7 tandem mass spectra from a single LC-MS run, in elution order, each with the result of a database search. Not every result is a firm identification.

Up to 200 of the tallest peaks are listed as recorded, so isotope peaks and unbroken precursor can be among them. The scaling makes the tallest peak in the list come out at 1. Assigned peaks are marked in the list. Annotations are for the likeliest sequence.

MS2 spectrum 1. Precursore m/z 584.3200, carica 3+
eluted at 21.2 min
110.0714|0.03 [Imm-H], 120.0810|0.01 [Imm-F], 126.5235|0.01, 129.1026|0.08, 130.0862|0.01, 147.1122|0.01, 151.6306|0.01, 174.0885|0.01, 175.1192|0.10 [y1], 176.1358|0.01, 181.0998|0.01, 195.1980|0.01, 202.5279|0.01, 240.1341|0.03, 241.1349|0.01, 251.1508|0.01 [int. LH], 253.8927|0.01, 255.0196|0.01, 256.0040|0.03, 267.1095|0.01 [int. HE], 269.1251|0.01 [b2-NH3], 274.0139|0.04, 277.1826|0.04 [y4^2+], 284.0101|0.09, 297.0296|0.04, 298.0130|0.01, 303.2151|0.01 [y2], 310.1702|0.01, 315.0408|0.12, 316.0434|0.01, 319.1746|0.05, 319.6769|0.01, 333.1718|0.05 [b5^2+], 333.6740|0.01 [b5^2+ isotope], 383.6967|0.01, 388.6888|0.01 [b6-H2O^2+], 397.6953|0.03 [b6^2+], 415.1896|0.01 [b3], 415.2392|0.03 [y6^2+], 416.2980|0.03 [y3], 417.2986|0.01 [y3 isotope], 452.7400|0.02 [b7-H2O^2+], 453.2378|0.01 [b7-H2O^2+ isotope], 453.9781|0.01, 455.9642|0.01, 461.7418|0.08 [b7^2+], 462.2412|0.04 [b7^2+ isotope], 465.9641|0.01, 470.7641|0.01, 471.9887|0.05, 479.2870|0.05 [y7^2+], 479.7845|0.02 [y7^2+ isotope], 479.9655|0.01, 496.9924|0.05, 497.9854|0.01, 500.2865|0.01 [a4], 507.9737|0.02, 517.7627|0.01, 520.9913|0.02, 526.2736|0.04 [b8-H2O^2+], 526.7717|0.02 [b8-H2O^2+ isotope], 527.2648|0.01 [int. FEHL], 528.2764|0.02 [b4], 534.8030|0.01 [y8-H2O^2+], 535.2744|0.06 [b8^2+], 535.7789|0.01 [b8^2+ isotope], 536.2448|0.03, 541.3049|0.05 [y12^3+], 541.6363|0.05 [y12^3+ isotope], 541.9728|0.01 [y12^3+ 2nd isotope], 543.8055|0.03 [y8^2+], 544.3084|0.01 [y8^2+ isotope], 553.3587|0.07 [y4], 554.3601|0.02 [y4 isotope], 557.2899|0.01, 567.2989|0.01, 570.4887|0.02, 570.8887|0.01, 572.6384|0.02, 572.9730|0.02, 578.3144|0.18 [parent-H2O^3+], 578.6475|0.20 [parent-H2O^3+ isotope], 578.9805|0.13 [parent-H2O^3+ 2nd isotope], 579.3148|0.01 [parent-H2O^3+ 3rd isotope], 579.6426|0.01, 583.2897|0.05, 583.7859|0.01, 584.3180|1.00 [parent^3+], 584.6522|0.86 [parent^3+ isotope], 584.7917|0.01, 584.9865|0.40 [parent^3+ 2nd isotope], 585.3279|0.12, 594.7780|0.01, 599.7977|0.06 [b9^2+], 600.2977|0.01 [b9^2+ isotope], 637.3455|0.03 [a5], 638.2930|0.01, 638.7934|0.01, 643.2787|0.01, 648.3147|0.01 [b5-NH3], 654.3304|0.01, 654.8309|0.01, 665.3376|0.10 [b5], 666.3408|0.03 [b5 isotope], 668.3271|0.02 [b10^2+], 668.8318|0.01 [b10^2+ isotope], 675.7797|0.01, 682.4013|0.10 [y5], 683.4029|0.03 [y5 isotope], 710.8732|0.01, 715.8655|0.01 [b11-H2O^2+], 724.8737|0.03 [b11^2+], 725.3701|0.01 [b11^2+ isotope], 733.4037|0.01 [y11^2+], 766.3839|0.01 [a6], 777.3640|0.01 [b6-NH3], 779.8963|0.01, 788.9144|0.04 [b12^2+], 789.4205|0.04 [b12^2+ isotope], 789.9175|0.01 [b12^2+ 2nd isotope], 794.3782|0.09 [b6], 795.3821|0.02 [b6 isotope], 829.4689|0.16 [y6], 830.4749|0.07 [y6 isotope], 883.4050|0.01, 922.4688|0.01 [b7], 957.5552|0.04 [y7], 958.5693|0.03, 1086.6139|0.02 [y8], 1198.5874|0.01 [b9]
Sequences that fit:
1. ERELHEKFEHLKR - 95%
Elemental formula: C77H123N25O22
Matched intensity: 80%
Protein match: Septin-8 (SEPTIN8, Q92599)
Residues: 363-375
Precursor neutral mass: 1749.938 Da

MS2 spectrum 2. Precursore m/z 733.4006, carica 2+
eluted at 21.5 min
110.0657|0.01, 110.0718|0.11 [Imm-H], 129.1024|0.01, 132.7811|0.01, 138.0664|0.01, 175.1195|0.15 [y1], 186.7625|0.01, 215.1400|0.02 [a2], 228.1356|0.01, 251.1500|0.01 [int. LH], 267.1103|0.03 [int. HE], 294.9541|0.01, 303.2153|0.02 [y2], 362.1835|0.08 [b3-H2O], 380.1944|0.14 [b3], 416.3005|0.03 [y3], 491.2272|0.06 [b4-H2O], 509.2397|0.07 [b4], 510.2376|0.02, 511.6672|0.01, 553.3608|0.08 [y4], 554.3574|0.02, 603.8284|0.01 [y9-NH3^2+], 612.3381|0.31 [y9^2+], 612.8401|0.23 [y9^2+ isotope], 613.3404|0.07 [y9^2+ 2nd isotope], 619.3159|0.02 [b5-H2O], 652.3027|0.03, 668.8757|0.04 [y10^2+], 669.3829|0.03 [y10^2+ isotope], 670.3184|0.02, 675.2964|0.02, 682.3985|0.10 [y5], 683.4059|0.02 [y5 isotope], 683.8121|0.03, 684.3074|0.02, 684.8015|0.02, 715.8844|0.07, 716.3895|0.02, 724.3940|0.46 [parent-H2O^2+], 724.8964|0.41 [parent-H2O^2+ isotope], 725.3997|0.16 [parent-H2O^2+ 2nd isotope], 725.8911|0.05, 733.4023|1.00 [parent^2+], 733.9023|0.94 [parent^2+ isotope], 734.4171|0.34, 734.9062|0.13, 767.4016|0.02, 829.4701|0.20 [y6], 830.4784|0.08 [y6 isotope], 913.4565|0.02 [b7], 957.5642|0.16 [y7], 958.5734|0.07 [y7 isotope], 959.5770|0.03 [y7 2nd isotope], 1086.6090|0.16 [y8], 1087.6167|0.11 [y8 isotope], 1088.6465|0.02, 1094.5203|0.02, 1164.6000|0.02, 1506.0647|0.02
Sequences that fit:
1. ELHEKFEHLKR - 99%
Elemental formula: C66H104N20O18
Matched intensity: 85%
Protein match: Septin-8 (SEPTIN8, Q92599)
Residues: 365-375
Precursor neutral mass: 1464.787 Da

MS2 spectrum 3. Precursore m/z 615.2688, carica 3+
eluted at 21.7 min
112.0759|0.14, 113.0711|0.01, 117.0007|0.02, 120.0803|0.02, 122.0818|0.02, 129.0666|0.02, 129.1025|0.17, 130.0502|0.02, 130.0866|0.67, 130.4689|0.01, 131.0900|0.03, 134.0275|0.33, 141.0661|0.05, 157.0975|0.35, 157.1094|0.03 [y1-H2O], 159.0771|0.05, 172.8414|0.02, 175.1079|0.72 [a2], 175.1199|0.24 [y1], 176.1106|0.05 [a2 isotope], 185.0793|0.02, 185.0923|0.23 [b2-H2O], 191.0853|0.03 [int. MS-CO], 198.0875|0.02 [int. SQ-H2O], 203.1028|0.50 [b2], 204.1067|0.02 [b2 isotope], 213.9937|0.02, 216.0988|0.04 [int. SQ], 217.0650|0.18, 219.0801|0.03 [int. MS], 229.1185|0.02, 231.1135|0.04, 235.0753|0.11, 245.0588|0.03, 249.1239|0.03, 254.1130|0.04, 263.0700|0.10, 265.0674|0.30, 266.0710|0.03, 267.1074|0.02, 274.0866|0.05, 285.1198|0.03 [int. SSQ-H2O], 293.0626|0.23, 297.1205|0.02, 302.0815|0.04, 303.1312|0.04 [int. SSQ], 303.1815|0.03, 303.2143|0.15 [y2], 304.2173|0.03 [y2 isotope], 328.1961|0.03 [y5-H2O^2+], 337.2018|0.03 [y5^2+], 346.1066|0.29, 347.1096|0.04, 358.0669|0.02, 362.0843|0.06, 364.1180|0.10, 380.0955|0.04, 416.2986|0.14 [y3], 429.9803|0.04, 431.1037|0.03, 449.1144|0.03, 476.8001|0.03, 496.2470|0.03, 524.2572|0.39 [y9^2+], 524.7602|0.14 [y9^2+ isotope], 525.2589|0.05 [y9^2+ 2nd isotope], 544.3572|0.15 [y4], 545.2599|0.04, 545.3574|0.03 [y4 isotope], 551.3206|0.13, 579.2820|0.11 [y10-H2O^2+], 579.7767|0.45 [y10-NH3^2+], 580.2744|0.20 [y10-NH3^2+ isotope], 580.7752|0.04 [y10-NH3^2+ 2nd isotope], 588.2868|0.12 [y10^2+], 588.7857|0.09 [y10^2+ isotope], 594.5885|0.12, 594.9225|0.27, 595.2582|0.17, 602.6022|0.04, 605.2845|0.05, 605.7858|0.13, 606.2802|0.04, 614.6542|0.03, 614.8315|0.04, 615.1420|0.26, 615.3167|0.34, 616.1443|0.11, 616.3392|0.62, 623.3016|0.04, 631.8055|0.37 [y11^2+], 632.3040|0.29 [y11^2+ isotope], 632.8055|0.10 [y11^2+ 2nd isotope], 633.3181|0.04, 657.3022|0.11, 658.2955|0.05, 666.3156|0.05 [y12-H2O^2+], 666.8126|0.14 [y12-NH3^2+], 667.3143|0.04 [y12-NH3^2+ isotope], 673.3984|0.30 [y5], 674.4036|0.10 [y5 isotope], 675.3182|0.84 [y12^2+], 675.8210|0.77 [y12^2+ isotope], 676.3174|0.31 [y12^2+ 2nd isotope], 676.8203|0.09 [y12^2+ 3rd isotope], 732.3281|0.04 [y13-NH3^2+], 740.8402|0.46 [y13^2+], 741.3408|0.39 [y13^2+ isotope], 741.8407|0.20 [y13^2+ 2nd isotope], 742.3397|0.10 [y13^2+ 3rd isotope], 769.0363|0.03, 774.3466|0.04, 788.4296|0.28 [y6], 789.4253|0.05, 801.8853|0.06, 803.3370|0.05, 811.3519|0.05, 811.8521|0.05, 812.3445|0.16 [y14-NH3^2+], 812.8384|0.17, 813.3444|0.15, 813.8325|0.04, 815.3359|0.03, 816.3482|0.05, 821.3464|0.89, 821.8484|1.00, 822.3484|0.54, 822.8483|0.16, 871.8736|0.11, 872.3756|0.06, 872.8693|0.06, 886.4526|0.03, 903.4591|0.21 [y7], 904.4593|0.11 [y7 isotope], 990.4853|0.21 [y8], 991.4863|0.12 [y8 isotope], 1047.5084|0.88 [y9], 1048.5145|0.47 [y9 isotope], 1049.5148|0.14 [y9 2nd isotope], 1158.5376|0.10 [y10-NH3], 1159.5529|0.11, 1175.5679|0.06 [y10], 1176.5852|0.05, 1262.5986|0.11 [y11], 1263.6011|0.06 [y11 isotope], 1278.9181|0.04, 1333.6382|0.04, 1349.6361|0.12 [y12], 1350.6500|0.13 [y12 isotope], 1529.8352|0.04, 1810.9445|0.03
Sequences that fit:
1. TTC(cam)MSSQGSDDEQIKR via the M+1 peak - 90%
Elemental formula: C70H119N23O31S2
Matched intensity: 53%
Protein match: Septin-10 (SEPTIN10, Q9P0V9)
Residues: 20-35
Precursor neutral mass: 1842.785 Da (M+1 peak)

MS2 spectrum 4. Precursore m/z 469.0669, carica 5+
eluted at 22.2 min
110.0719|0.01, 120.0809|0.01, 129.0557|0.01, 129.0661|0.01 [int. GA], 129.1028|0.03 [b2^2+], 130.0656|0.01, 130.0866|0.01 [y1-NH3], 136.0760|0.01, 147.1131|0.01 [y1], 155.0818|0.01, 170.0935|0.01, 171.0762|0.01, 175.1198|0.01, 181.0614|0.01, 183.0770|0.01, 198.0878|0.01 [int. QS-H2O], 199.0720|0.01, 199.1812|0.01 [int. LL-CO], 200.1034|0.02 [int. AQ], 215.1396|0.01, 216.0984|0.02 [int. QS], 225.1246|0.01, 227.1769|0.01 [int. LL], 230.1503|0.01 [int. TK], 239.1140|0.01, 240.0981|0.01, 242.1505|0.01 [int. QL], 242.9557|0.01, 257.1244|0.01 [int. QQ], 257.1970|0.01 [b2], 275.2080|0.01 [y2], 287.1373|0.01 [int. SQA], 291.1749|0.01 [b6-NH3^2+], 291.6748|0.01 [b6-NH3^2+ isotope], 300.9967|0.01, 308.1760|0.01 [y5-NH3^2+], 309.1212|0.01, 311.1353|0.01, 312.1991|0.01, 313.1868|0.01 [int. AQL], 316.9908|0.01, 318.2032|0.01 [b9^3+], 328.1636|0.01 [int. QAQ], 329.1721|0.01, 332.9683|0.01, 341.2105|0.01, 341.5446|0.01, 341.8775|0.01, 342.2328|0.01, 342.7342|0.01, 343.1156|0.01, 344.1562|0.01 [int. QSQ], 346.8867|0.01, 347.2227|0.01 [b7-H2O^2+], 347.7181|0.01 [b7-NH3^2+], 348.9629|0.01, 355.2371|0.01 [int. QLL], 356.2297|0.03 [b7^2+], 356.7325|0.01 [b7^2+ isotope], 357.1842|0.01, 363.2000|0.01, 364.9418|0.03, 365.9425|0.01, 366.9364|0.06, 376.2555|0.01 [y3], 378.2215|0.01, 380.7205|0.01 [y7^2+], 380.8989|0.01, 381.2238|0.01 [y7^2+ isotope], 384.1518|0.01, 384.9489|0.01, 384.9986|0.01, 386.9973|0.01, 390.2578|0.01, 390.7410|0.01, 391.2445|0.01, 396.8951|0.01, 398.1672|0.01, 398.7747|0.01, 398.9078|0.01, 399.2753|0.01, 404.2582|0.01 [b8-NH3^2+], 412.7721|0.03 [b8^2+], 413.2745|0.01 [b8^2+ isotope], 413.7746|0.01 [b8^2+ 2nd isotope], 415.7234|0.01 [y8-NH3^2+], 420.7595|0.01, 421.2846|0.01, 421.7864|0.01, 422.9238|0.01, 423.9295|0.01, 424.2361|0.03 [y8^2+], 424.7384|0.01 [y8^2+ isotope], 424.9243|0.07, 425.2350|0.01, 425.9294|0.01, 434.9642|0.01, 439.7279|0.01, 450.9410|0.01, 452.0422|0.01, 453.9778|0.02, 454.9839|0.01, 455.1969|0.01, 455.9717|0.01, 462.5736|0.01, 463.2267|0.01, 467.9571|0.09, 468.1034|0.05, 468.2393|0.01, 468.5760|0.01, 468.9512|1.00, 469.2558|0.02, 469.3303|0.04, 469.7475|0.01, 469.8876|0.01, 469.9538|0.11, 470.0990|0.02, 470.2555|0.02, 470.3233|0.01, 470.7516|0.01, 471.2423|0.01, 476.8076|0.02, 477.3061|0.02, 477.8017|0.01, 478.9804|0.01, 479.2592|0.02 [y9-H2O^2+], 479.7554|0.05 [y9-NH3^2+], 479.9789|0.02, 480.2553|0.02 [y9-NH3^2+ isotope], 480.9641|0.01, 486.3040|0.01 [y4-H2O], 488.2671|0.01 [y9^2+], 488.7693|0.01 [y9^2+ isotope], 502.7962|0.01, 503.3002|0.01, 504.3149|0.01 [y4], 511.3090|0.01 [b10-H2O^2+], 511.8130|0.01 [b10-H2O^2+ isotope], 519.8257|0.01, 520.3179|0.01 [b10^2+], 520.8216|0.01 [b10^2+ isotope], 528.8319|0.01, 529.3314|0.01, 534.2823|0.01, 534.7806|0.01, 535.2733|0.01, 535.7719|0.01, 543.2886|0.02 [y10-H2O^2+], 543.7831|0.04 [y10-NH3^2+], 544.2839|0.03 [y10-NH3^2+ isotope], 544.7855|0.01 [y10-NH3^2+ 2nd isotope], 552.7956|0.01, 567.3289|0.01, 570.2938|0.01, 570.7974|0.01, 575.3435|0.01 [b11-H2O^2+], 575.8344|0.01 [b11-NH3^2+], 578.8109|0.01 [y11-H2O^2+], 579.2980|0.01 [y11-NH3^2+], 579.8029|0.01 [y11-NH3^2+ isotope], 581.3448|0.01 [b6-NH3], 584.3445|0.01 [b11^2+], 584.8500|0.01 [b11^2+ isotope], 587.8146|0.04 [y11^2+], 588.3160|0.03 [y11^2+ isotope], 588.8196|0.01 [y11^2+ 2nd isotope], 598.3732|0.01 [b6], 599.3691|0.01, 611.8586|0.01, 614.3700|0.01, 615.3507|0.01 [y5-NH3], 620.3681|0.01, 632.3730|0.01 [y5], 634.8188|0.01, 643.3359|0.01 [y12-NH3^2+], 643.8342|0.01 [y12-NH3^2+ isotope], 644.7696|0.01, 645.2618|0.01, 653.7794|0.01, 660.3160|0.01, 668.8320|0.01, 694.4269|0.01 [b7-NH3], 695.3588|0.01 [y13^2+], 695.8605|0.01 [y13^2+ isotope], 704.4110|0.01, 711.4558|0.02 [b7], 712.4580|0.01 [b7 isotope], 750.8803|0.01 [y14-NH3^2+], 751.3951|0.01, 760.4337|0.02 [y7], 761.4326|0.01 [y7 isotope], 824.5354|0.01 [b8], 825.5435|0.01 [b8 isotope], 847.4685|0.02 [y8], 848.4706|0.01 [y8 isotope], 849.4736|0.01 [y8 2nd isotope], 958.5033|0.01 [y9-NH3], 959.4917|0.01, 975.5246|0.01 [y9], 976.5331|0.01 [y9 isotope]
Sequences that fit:
1. KKAAAQLLQSQAQQSGAQQTKK - 99%
Elemental formula: C98H173N33O33
Matched intensity: 31%
Protein match: Septin-11 (SEPTIN11, Q9NVA2)
Residues: 398-419
Precursor neutral mass: 2340.298 Da

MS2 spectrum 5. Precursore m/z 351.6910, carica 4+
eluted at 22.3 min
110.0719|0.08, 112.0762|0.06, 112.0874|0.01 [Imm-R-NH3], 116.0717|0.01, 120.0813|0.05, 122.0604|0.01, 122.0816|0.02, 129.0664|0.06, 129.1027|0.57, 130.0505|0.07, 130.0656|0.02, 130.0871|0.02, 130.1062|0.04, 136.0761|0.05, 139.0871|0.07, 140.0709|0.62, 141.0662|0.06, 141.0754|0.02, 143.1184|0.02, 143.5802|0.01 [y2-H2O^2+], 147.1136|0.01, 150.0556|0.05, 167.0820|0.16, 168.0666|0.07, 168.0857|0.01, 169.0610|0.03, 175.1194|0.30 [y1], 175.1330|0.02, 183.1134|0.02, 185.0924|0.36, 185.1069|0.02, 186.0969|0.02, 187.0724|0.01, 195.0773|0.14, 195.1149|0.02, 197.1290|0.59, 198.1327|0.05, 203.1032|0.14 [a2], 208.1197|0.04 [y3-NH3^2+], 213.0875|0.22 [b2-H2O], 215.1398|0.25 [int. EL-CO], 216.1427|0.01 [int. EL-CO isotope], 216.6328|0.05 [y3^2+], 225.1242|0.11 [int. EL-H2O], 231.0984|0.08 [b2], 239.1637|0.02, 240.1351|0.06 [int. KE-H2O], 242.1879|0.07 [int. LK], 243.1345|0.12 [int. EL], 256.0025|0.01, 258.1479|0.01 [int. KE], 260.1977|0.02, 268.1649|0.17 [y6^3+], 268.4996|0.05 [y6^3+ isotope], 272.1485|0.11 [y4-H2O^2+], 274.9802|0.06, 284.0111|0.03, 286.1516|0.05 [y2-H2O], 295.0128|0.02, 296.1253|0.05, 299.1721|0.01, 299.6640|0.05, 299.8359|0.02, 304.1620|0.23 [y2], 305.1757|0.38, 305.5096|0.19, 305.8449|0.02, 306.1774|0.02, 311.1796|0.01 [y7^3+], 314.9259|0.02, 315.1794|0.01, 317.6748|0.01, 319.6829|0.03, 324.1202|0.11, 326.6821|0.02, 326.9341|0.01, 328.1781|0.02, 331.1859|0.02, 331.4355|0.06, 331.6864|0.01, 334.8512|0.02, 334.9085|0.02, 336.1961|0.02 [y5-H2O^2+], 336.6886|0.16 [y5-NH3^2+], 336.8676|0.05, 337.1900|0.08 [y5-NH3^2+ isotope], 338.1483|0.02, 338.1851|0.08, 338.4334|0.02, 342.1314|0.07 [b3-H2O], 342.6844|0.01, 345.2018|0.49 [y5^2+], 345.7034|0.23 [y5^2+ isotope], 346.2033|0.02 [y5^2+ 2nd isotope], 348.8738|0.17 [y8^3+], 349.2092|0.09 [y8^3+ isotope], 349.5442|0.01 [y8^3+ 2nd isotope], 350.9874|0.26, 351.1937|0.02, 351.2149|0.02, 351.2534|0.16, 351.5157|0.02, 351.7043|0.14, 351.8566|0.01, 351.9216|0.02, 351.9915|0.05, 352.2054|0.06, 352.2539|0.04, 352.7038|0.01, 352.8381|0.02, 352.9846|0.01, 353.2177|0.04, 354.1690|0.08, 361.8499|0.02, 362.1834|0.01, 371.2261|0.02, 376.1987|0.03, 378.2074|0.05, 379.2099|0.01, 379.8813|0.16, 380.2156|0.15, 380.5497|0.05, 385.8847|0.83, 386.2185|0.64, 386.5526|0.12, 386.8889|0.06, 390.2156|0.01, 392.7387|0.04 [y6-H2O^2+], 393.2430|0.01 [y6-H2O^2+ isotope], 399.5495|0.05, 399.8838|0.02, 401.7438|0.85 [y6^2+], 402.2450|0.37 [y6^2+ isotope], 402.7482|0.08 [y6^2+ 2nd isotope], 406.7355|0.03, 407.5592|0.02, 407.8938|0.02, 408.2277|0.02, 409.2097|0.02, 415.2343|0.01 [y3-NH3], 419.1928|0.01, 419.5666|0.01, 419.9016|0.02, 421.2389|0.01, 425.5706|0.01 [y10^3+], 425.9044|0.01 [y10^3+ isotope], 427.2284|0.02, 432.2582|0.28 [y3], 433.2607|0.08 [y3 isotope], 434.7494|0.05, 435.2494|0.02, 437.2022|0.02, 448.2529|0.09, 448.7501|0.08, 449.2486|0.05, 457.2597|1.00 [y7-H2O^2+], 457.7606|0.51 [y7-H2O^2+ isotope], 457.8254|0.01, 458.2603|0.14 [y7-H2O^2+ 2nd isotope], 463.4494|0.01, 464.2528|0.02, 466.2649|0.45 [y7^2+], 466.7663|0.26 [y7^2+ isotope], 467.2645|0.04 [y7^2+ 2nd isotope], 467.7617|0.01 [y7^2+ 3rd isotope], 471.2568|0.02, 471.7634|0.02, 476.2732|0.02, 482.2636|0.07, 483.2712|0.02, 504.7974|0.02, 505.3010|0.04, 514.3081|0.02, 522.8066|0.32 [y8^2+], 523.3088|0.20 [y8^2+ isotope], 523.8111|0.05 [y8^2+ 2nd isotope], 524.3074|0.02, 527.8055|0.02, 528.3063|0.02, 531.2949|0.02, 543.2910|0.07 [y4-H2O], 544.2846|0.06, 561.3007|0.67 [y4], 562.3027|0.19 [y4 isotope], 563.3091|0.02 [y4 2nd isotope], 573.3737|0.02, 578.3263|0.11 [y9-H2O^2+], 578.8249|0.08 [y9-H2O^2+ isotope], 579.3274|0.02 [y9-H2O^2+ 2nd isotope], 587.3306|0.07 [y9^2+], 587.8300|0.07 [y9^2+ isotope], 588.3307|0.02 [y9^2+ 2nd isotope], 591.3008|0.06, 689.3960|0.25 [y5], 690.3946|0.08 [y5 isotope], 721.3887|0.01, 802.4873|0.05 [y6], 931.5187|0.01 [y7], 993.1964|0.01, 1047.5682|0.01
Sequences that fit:
1. ETELELKEKER - 99%
Elemental formula: C59H102N16O23
Matched intensity: 52%
Protein match: Septin-8 (SEPTIN8, Q92599)
Residues: 354-364
Precursor neutral mass: 1402.735 Da

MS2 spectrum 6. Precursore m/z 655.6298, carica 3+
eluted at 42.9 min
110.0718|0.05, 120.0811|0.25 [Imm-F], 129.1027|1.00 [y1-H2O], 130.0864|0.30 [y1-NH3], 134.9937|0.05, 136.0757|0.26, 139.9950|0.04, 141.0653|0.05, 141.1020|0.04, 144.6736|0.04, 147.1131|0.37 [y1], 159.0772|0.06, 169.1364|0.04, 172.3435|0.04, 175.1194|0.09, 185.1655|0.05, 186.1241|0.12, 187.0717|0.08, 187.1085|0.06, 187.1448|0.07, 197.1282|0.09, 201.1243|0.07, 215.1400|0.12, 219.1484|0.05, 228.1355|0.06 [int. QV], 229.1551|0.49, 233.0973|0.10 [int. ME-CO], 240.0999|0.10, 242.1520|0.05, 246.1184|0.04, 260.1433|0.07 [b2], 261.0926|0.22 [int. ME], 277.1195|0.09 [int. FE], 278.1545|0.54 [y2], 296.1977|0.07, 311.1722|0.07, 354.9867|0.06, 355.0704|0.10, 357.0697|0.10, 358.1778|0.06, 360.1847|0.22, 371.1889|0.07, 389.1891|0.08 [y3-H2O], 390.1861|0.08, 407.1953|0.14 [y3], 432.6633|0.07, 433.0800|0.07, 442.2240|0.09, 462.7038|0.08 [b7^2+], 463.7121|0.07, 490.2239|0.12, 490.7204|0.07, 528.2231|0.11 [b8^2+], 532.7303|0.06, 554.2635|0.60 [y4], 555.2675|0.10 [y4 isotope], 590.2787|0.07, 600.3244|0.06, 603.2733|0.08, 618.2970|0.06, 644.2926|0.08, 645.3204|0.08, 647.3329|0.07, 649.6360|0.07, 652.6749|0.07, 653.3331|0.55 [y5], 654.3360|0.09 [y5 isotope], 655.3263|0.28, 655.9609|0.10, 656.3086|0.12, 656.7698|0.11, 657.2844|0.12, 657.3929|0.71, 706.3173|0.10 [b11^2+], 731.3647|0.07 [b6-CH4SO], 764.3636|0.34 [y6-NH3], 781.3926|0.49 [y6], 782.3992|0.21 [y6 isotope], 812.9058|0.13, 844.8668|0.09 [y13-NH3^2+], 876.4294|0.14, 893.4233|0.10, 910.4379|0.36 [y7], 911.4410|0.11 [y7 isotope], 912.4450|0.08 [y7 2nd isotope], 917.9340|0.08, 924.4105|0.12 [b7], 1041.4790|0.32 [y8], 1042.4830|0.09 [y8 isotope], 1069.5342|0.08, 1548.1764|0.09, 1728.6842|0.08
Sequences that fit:
1. MKKMEM(ox)EMEQVFEMK - 45%
2. MKKM(ox)EMEMEQVFEMK - 35%
3. M(ox)KKMEMEMEQVFEMK - 15%
These differ only in where the modification sits.
Protein match: Septin-7 (SEPTIN7, Q16181)
Residues: 350-364
Precursor neutral mass: 1963.868 Da

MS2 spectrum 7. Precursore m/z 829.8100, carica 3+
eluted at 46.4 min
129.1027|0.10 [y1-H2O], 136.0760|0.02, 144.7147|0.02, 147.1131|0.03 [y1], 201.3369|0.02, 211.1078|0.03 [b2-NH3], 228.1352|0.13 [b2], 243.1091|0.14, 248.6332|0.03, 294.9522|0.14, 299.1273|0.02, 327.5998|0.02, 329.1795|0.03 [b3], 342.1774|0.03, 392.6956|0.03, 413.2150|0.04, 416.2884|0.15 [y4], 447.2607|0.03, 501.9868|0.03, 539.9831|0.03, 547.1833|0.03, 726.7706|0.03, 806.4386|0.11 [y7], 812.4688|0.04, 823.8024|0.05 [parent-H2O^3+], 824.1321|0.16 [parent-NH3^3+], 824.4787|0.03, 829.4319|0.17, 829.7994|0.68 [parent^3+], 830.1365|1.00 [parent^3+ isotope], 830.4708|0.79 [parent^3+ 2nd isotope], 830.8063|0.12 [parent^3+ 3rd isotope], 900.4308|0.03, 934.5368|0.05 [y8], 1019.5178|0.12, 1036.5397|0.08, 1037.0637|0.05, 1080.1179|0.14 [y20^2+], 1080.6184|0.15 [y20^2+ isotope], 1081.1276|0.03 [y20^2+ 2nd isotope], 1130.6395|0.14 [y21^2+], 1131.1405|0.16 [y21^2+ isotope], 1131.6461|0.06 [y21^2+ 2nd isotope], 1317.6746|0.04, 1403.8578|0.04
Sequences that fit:
1. VQTPLLRATVASSTQKFQDLGVK - 90%
Elemental formula: C110H187N31O34
Matched intensity: 77%
Protein match: Septin-9 (SEPTIN9, Q9UHD8)
Residues: 47-69
Precursor neutral mass: 2486.408 Da

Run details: Sample from Homo sapiens. Proteolysis: trypsin. Fragmentation type: HCD.